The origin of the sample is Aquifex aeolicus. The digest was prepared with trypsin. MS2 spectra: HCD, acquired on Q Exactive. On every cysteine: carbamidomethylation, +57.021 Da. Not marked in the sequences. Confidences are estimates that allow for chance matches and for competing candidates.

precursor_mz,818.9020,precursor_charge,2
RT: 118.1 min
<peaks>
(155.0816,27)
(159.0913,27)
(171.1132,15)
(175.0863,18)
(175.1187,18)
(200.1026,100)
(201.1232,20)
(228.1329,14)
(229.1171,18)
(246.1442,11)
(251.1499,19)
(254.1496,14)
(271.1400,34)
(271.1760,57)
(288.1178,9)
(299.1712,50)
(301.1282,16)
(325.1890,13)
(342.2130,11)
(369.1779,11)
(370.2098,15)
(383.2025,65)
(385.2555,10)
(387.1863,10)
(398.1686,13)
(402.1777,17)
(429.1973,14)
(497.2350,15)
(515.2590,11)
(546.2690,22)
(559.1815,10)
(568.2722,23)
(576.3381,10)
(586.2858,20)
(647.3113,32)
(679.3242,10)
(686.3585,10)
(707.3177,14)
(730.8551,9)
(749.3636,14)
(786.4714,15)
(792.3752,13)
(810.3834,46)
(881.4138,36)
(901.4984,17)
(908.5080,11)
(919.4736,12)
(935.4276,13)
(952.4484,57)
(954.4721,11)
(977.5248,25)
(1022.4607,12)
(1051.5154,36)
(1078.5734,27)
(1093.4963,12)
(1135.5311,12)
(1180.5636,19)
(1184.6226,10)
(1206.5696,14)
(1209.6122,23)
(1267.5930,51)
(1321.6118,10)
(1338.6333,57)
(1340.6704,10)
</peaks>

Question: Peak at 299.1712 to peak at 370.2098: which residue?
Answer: The spacing of 71.0386 matches alanine (A), whose residue mass is 71.0371.

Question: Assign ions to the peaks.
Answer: 200.10 [b_3+] | 383.20 [y_3+] | 271.18 [a_4+] | 1338.63 [y_12+] | 952.45 [y_8+] | 1267.59 [y_11+] | 299.17 [b_4+] | 810.38 [y_6+] | 881.41 [y_7+] | 1051.52 [y_9+] | 647.31 [y_5+] | 568.27 [b_7-H2O+] | 546.27 [y_4+] | 586.29 [b_7+] | 251.15 [internal HL] | 1180.56 [y_10+] | 229.12 [y_2-NH3+] | 402.18 [internal TYH] | 301.13 [internal YH] | 171.11 [internal AV] | 370.21 [b_5+] | 228.13 [y_2-H2O+] | 792.38 [y_6-H2O+] | 935.43 [y_8-NH3+] | 246.14 [y_2+] | 342.21 [a_5+] | 515.26 [internal TYHL] | 1321.61 [y_12-NH3+] | 387.19 [internal VASE] | 288.12 [internal ASE]

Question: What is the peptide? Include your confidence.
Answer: AGAVASEVAAYTYHLN
Confidence: high, 99%
Next best: none

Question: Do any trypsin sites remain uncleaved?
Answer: Zero missed sites.

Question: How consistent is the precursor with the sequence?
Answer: Theory gives m/z 818.9019; the error is then +0.1 ppm.